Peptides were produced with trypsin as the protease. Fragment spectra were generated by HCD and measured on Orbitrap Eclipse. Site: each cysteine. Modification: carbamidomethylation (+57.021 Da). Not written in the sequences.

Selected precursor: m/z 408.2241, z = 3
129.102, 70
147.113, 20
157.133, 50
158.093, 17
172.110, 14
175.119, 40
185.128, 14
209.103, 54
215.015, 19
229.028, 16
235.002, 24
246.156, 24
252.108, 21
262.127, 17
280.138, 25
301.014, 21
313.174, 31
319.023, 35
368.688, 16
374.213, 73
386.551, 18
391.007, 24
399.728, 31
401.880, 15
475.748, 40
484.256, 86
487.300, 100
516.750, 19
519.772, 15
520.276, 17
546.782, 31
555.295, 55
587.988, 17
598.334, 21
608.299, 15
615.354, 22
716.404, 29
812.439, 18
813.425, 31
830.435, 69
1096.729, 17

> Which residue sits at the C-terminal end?
R (arginine).

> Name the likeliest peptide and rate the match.
LAAHNTQLQAR
Est. probability: 0.99

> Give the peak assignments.
157.13 = a2, 158.09 = y1-NH3, 175.12 = y1, 185.13 = b2, 209.10 = int AH, 246.16 = y2, 252.11 = int HN, 280.14 = int AAH, 368.69 = b7^2+, 374.21 = y3, 475.75 = y8-NH3^2+, 484.26 = y8^2+, 487.30 = y4, 519.77 = y9^2+, 520.28 = y9^2+ M+1, 546.78 = y10-NH3^2+, 555.30 = y10^2+, 598.33 = y5-NH3, 615.35 = y5, 716.40 = y6, 812.44 = y7-H2O, 813.43 = y7-NH3, 830.44 = y7

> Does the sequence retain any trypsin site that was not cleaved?
Zero missed sites.

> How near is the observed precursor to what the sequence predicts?
theoretical_mz=408.2265; error=-6.0 ppm.

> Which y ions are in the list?
y1, y2, y3, y4, y5, y6, y7, y8, y9 and y10.

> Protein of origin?
Nuclear mitotic apparatus protein 1 (I79_017912, G3I3A8), residues 316 to 326; the same sequence is also encoded elsewhere (other genes: 2).